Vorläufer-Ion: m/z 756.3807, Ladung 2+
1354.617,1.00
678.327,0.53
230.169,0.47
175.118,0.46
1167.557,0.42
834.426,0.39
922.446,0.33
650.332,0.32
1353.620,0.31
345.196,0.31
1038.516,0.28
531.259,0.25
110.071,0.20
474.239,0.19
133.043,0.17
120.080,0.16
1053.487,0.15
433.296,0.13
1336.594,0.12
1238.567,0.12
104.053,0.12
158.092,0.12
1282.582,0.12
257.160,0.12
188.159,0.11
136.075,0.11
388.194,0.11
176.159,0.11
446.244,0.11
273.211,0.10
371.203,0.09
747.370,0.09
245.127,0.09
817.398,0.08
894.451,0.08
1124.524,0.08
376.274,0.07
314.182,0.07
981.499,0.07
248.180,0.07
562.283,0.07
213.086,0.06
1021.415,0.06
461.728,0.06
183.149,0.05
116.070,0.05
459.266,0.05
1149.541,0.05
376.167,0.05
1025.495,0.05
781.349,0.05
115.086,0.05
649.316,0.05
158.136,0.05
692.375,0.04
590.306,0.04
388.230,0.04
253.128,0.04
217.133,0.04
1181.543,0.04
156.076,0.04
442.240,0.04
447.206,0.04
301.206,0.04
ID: [+229.1629]-DEGFPFMAGGVR [0.99]
Modified residues: a TMT 6/10/11-plex tag on the N-terminus | Chemical formula: C65[13C]4H103N16[15N]O19S | Theoretical neutral mass: 1510.7441 Da | Bond coverage: 10 of 11 | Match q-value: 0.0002 | Neutral mass: 1510.747 Da
Labelled peaks: [(104.053, "imm. M"), (120.080, "imm. F"), (158.092, "y1-NH3"), (175.118, "y1"), (217.133, "FP-CO internal"), (230.169, "whole tag"), (245.127, "FP internal"), (257.160, "y2-NH3"), (314.182, "y3-NH3"), (345.196, "b1"), (371.203, "y4-NH3"), (376.167, "PFM internal"), (388.230, "y4"), (442.240, "y5-NH3"), (446.244, "a2"), (447.206, "PFMA internal"), (459.266, "y5"), (474.239, "b2"), (531.259, "b3"), (590.306, "y6"), (650.332, "a4"), (678.327, "b4"), (747.370, "precursor-H2O^2"), (817.398, "y8-NH3"), (834.426, "y8"), (894.451, "a6"), (922.446, "b6"), (981.499, "y9"), (1025.495, "a7"), (1038.516, "y10"), (1053.487, "b7"), (1124.524, "b8"), (1149.541, "y11-H2O"), (1167.557, "y11"), (1181.543, "b9"), (1238.567, "b10")]

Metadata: Organism: Nematostella vectensis. The sample: material: decellularized mesoglea (extracellular matrix). Protein digestion was performed with trypsin. Measured on Q Exactive.